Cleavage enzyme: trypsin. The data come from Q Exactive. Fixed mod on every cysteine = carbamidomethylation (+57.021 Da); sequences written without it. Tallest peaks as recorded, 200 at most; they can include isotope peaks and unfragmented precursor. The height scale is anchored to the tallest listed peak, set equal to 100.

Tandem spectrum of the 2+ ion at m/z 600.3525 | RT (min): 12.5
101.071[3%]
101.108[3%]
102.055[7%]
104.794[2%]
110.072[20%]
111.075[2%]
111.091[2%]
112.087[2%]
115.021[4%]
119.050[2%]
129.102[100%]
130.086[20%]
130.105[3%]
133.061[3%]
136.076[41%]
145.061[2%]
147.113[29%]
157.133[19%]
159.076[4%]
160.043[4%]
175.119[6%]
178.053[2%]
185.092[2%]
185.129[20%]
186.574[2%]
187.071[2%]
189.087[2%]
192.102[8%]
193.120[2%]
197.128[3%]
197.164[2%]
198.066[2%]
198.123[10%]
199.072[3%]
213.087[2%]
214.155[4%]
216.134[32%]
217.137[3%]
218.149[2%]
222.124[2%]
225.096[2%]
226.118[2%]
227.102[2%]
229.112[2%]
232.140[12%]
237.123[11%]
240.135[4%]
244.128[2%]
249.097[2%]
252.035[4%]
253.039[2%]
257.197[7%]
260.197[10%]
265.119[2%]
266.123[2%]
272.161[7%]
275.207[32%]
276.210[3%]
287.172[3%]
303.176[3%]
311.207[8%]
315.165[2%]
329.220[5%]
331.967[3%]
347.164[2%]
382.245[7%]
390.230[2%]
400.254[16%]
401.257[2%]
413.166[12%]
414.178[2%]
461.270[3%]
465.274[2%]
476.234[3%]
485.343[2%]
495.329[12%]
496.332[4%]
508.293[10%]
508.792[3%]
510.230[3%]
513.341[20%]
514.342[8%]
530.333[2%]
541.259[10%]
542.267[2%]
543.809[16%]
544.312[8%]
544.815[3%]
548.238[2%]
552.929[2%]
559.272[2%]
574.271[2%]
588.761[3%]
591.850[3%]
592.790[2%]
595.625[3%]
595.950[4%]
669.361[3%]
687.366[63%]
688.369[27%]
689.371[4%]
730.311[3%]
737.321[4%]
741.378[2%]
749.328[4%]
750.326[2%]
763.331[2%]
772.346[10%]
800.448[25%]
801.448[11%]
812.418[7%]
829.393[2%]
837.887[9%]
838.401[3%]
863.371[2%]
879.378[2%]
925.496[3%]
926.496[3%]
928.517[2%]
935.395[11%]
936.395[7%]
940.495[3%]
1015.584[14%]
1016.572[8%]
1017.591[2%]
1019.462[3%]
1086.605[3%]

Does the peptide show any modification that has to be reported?
None.

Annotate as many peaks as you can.
147.11 → y1
275.21 → y2
390.23 → y3
461.27 → y4
687.37 → y6
800.45 → y7
1015.58 → y9
508.29 → y9(2+)
1086.61 → y10
543.81 → y10(2+)
185.13 → b2
272.16 → b3
400.25 → b4
513.34 → b5
925.50 → b9
129.10 → y1-H2O
130.09 → y1-NH3
257.20 → y2-H2O
669.36 → y6-H2O
382.25 → b4-H2O
495.33 → b5-H2O
157.13 → a2
485.34 → a5
287.17 → int. ASK
311.21 → int. SKL-H2O
315.17 → int. ADK
329.22 → int. SKL
413.17 → int. PEAD
541.26 → int. PEADK
101.11 → Imm-K
102.06 → Imm-E
130.11 → y1-H2O M+1
276.21 → y2 M+1
401.26 → b4 M+1
496.33 → b5-H2O M+1
508.79 → y9(2+) M+1
514.34 → b5 M+1
542.27 → int. PEADK M+1
544.31 → y10(2+) M+1
544.82 → y10(2+) M+2
688.37 → y6 M+1
689.37 → y6 M+2
801.45 → y7 M+1
926.50 → b9 M+1

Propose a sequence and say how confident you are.
#1 IASKLPEADKK, probability 99%

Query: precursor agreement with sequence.
Taking 600.3533 as the calculated m/z, the error equals -1.4 ppm.

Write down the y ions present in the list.
y1, y2, y3, y4, y6, y7, y9 and y10.

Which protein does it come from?
Heat shock cognate 70 kDa protein 2-like (LOC104233462, A0A1U7XDX7, Nicotiana sylvestris), residues 564 to 574; the same sequence is also encoded elsewhere (other genes: 2).